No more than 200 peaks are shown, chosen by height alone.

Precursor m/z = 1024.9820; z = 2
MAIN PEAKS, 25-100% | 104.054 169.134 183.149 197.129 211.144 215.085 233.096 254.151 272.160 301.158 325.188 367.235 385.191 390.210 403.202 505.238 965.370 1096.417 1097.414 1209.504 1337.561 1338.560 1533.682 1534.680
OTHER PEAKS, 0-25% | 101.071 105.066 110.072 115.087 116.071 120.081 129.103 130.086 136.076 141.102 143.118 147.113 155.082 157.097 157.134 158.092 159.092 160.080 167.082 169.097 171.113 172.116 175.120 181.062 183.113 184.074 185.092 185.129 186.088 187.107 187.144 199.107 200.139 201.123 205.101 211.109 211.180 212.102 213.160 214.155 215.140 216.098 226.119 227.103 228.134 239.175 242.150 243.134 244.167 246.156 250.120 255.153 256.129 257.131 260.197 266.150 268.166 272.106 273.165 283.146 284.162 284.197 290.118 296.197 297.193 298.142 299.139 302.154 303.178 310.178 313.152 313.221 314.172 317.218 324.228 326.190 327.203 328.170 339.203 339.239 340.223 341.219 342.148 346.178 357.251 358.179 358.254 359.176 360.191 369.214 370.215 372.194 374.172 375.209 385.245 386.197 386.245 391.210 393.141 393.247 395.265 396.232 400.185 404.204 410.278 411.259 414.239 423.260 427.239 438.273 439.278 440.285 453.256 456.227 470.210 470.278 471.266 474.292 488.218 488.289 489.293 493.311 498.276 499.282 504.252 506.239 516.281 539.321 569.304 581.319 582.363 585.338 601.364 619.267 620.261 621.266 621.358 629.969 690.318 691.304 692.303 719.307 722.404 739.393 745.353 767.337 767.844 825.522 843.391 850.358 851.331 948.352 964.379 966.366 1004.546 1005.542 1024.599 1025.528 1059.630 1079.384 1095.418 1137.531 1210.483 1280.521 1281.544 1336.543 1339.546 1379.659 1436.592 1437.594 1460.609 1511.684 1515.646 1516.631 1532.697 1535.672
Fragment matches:
175.12 y1
246.16 y2
303.18 y3
390.21 y4
505.24 y5
620.26 y6
691.30 y7
851.33 y8
965.37 y9
1096.42 y10
1209.50 y11
1280.52 y12
1337.56 y13
1533.68 y15
767.34 y15++
233.10 b2
346.18 b3
403.20 b4
516.28 b5
158.09 y1-NH3
372.19 y4-H2O
488.22 y5-NH3
948.35 y9-NH3
1079.38 y10-NH3
843.39 y17-H2O++
215.09 b2-H2O
328.17 b3-H2O
385.19 b4-H2O
498.28 b5-H2O
205.10 a2
375.21 a4
488.29 a5
129.10 internal VG-CO
143.12 internal LG-CO
157.10 internal VG
157.13 internal AI-CO
169.13 internal PV-CO
171.11 internal LG
183.15 internal LP-CO
185.13 internal AI
187.14 internal TL-CO
197.13 internal PV
211.14 internal LP
215.14 internal TL
216.10 internal SGA
228.13 internal VGA
242.15 internal GAI
254.15 internal PVG
268.17 internal GLP
272.16 internal TLG
284.20 internal LGL
325.19 internal PVGA
341.22 internal VGAI
359.18 internal IMN
367.24 internal GLPV
385.25 internal TLGL
438.27 internal PVGAI
104.05 imm(M)
172.12 internal LG iso1
255.15 internal PVG iso1
273.17 internal TLG iso1
326.19 internal PVGA iso1
386.20 b4-H2O iso1
386.25 internal TLGL iso1
391.21 y4 iso1
404.20 b4 iso1
439.28 internal PVGAI iso1
489.29 a5 iso1
499.28 b5-H2O iso1
506.24 y5 iso1
621.27 y6 iso1
692.30 y7 iso1
767.84 y15++ iso1
966.37 y9 iso1
1097.41 y10 iso1
1338.56 y13 iso1
1534.68 y15 iso1
1535.67 y15 iso2
Candidate: MTLGLPVGAIMNC[Carbamidomethyl]ADN[Deamidated]SGAR
How sure: 99%
Competing matches: none close
PTMs: carbamidomethylation on C13 and deamidation on N16
From protein: 60S ribosomal protein L23 (NCU02905, Q7SHJ9)
Protein positions: 15-34
Neutral mass: 2047.949 Da

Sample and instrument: Sample source (organism): Neurospora crassa. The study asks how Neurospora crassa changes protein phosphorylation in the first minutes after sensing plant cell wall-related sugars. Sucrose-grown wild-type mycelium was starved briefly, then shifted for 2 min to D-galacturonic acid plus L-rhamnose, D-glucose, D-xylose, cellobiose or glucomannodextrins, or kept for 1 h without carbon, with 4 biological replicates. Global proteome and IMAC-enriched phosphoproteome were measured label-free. Protease used: trypsin. Measured on Q Exactive.